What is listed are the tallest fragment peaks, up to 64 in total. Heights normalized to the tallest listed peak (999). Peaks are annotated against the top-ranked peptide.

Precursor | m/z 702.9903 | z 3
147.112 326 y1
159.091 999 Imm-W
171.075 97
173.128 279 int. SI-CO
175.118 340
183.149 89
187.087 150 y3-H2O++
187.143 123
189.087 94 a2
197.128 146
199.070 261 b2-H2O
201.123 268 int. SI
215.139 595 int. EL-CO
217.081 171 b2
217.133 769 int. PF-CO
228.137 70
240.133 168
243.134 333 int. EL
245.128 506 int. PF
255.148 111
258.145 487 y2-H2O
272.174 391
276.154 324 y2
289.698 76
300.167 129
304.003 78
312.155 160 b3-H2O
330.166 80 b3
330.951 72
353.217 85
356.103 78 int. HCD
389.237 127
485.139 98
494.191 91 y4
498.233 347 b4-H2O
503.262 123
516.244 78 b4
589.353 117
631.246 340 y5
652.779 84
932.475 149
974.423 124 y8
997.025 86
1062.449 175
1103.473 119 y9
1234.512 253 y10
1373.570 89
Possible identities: {"ESIWLPFMETELHCDEK": "99%"}
Monoisotopic mass: 2105.9438 Da
Mass error: +2.5 ppm
Explained intensity: 71%
Cleavages seen: 10 of 16
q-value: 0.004
Protein: RB binding protein 9, serine hydrolase (RBBP9, A0ABI7VWF2)
Observed mass: 2105.949 Da

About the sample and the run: This one is from Felis catus. Peptides were produced with trypsin as the protease. Setup: Q Exactive HF, HCD.